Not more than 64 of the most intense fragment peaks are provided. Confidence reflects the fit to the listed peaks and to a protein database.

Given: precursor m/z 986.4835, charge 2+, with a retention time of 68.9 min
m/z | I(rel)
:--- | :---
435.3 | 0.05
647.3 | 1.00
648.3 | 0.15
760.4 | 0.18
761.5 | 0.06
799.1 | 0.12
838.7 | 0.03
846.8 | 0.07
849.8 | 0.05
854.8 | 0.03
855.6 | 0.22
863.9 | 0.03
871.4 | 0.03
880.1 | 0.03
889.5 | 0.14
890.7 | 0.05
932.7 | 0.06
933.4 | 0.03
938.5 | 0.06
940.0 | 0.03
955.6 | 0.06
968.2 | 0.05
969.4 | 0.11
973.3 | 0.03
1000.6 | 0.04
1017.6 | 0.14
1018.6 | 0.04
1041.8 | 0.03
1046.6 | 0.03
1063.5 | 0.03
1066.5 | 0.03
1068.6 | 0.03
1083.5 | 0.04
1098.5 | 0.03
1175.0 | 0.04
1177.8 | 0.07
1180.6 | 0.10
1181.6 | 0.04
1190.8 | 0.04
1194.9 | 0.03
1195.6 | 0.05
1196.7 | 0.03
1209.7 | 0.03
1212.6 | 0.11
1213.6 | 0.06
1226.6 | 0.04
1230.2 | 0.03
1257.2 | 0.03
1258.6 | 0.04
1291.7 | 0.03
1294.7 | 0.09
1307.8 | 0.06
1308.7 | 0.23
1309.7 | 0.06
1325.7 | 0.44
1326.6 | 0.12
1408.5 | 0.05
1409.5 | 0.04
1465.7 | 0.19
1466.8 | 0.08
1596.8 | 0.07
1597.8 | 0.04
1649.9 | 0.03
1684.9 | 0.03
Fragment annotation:
* 435.3 = y3
* 647.3 = y5
* 648.3 = y5 isotope
* 760.4 = y6
* 761.5 = y6 isotope
* 799.1 = y13^2
* 855.6 = y14^2
* 871.4 = y7-H2O
* 889.5 = y7
* 890.7 = y7 isotope
* 938.5 = b8-NH3
* 955.6 = b8
* 1017.6 = y8
* 1018.6 = y8 isotope
* 1066.5 = b9-NH3
* 1083.5 = b9
* 1180.6 = y9
* 1181.6 = y9 isotope
* 1195.6 = b10-NH3
* 1196.7 = b10-NH3 isotope
* 1212.6 = b10
* 1213.6 = b10 isotope
* 1294.7 = y10
* 1307.8 = b11-H2O
* 1308.7 = b11-NH3
* 1309.7 = b11-NH3 isotope
* 1325.7 = b11
* 1326.6 = b11 isotope
* 1465.7 = y12
* 1466.8 = y12 isotope
* 1596.8 = y13
* 1597.8 = y13 isotope
* 1684.9 = b14
Sequence: YVIMGNNYQELPDFIR
Match confidence: confident, 99%
Theoretical neutral mass: 1970.9560 Da | Precursor error: -1.8 ppm | Bond coverage: 11 of 15 | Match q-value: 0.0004

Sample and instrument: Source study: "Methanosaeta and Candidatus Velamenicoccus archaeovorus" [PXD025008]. The enzyme used for digestion was trypsin. Fragmentation was carried out by CID, with LTQ Orbitrap Velos as the instrument. Low-resolution MS/MS; allow 0.5 m/z on fragment masses.